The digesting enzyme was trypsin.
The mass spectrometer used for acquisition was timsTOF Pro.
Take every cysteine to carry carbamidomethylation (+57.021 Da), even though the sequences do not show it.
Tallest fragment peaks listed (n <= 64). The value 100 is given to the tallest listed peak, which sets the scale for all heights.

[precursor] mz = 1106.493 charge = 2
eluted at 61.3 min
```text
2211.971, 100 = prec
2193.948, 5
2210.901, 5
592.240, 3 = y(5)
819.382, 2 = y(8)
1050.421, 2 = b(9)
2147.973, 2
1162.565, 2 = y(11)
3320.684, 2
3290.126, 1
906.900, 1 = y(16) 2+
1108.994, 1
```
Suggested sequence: VGENEICTM(ox)PFVAGVGACER 0.60
Observed mass: 2210.971 Da